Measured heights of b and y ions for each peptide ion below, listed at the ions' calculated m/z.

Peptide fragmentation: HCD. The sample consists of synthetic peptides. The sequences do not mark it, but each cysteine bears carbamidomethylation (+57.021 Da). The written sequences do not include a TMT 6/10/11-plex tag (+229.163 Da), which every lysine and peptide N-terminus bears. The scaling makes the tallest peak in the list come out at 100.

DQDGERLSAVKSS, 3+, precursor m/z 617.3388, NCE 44
> 106.050 = 6 (y1)
> 193.082 = 5 (y2)
> 345.197 = 100 (b1)
> 465.728 = 12 (b6^2)
> 473.256 = 42 (b2)
> 538.835 = 8 (y8^2)
> 550.340 = 36 (y3)
> 588.283 = 91 (b3)
> 601.304 = 6 (b9^2)
> 631.867 = 51 (y10^2)
> 645.304 = 19 (b4)
> 649.408 = 23 (y4)
> 650.838 = 3 (b10^2)
> 689.380 = 8 (y11^2)
> 720.445 = 20 (y5)
> 753.410 = 11 (y12^2)
> 774.347 = 14 (b5)
> 807.477 = 22 (y6)
> 920.561 = 14 (y7)

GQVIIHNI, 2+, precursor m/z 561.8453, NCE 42
> 132.102 = 1 (y1)
> 246.145 = 4 (y2)
> 287.192 = 4 (b1)
> 383.204 = 8 (y3)
> 415.250 = 38 (b2)
> 439.276 = 4 (b6^2)
> 496.288 = 2 (y4)
> 514.319 = 93 (b3)
> 627.403 = 100 (b4)
> 740.487 = 37 (b5)

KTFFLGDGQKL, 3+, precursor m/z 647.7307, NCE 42
> 132.102 = 3 (y1)
> 294.218 = 21 (b1^2)
> 344.742 = 49 (b2^2)
> 418.276 = 100 (b3^2)
> 489.360 = 38 (y2)
> 491.810 = 55 (b4^2)
> 548.352 = 12 (b5^2)
> 576.863 = 8 (b6^2)
> 587.428 = 27 (b1)
> 617.418 = 8 (y3)
> 634.376 = 31 (b7^2)
> 662.887 = 9 (b8^2)
> 674.440 = 63 (y4)
> 789.467 = 11 (y5)
> 835.544 = 15 (b3)
> 846.488 = 42 (y6)
> 959.572 = 18 (y7)
> 982.613 = 13 (b4)
> 1095.697 = 4 (b5)
> 1106.641 = 8 (y8)
> 1152.718 = 4 (b6)
> 1253.709 = 4 (y9)
> 1267.745 = 10 (b7)
> 1354.757 = 5 (y10)

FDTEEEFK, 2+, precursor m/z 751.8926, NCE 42
> 376.276 = 49 (y1)
> 377.239 = 30 (b1)
> 492.266 = 100 (b2)
> 523.344 = 46 (y2)
> 593.313 = 19 (b3)
> 652.387 = 18 (y3)
> 722.356 = 36 (b4)
> 781.429 = 16 (y4)
> 851.398 = 39 (b5)
> 910.472 = 7 (y5)
> 980.441 = 37 (b6)
> 1011.520 = 15 (y6)
> 1126.547 = 10 (y7)
> 1127.509 = 12 (b7)

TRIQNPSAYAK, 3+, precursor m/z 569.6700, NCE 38
> 244.163 = 22 (b2^2)
> 364.734 = 17 (b4^2)
> 376.276 = 72 (y1)
> 421.756 = 56 (b5^2)
> 433.253 = 11 (y6^2)
> 447.313 = 100 (y2)
> 470.282 = 39 (b6^2)
> 513.798 = 56 (b7^2)
> 549.317 = 44 (b8^2)
> 600.403 = 6 (b3)
> 610.376 = 72 (y3)
> 630.849 = 17 (b9^2)
> 666.367 = 6 (b10^2)
> 681.413 = 50 (y4)
> 728.462 = 11 (b4)
> 768.445 = 33 (y5)
> 842.505 = 17 (b5)
> 865.498 = 28 (y6)
> 1097.626 = 6 (b8)

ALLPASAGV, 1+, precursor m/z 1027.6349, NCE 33
> 175.108 = 2 (y2)
> 301.207 = 24 (b1)
> 333.177 = 2 (y4)
> 404.214 = 1 (y5)
> 414.291 = 81 (b2)
> 501.267 = 19 (y6)
> 527.375 = 100 (b3)
> 614.351 = 4 (y7)
> 624.428 = 3 (b4)
> 695.465 = 11 (b5)
> 782.497 = 10 (b6)
> 853.534 = 7 (b7)
> 910.556 = 4 (b8)

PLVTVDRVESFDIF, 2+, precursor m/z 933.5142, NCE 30
> 279.170 = 2 (y2)
> 440.307 = 8 (b2)
> 505.813 = 2 (b7^2)
> 539.375 = 10 (b3)
> 555.348 = 1 (b8^2)
> 619.869 = 10 (b9^2)
> 640.423 = 3 (b4)
> 663.385 = 2 (b10^2)
> 736.919 = 3 (b11^2)
> 739.492 = 2 (b5)
> 794.433 = 100 (b12^2)
> 850.975 = 34 (b13^2)
> 854.518 = 9 (b6)
> 1012.510 = 9 (y8)
> 1226.605 = 2 (y10)
> 1238.731 = 2 (b9)
> 1327.653 = 6 (y11)
> 1426.721 = 4 (y12)
> 1539.805 = 2 (y13)

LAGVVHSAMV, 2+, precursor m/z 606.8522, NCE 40
> 249.127 = 5 (y2)
> 343.254 = 9 (b1)
> 403.758 = 37 (b6^2)
> 414.291 = 7 (b2)
> 447.274 = 30 (b7^2)
> 471.313 = 28 (b3)
> 482.793 = 5 (b8^2)
> 544.255 = 2 (y5)
> 548.313 = 2 (b9^2)
> 570.381 = 85 (b4)
> 669.450 = 100 (b5)
> 806.509 = 2 (b6)

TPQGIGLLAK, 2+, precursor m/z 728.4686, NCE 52
> 331.218 = 100 (b1)
> 376.276 = 63 (y1)
> 447.313 = 50 (y2)
> 556.329 = 18 (b3)
> 560.397 = 23 (y3)
> 613.351 = 24 (b4)
> 673.481 = 5 (y4)
> 726.435 = 7 (b5)
> 730.502 = 14 (y5)
> 783.456 = 14 (b6)
> 843.586 = 2 (y6)
> 896.540 = 2 (b7)
> 900.608 = 3 (y7)

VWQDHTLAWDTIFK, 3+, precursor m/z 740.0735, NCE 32
> 329.239 = 4 (b1)
> 376.276 = 29 (y1)
> 448.235 = 41 (b5^2)
> 498.759 = 93 (b6^2)
> 515.318 = 3 (b2)
> 519.795 = 1 (y6^2)
> 523.344 = 79 (y2)
> 555.301 = 52 (b7^2)
> 590.819 = 100 (b8^2)
> 636.428 = 28 (y3)
> 643.377 = 5 (b3)
> 683.859 = 10 (b9^2)
> 730.909 = 3 (y10^2)
> 737.476 = 49 (y4)
> 741.372 = 46 (b10^2)
> 758.403 = 28 (b4)
> 791.896 = 17 (b11^2)
> 848.438 = 3 (b12^2)
> 852.503 = 55 (y5)
> 895.462 = 11 (b5)
> 921.972 = 1 (b13^2)
> 996.510 = 4 (b6)
> 1038.582 = 49 (y6)
> 1109.619 = 38 (y7)
> 1180.631 = 6 (b8)
> 1222.703 = 12 (y8)
> 1323.751 = 5 (y9)
> 1481.737 = 1 (b10)

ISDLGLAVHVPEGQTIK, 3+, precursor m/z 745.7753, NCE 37
> 343.254 = 6 (b1)
> 376.276 = 34 (y1)
> 430.286 = 2 (b2)
> 489.360 = 16 (y2)
> 501.295 = 11 (y7^2)
> 545.313 = 18 (b3)
> 550.829 = 2 (y8^2)
> 568.337 = 37 (b9^2)
> 590.407 = 19 (y3)
> 617.871 = 6 (b10^2)
> 619.359 = 1 (y9^2)
> 658.397 = 7 (b4)
> 715.419 = 38 (b5)
> 718.466 = 4 (y4)
> 775.488 = 23 (y5)
> 828.503 = 32 (b6)
> 899.540 = 84 (b7)
> 904.530 = 8 (y6)
> 998.608 = 83 (b8)
> 1001.583 = 100 (y7)
> 1100.651 = 8 (y8)
> 1135.667 = 6 (b9)
> 1234.736 = 1 (b10)
> 1237.710 = 2 (y9)

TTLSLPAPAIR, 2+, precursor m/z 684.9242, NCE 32
> 175.119 = 76 (y1)
> 288.203 = 5 (y2)
> 331.218 = 45 (b1)
> 359.240 = 1 (y3)
> 412.753 = 1 (y8^2)
> 432.266 = 33 (b2)
> 456.293 = 19 (y4)
> 527.330 = 9 (y5)
> 545.350 = 36 (b3)
> 624.383 = 90 (y6)
> 632.382 = 61 (b4)
> 737.467 = 26 (y7)
> 745.466 = 100 (b5)
> 824.499 = 59 (y8)
> 842.518 = 7 (b6)
> 913.556 = 70 (b7)
> 937.583 = 32 (y9)
> 1038.631 = 61 (y10)
> 1081.646 = 23 (b9)
> 1194.729 = 20 (b10)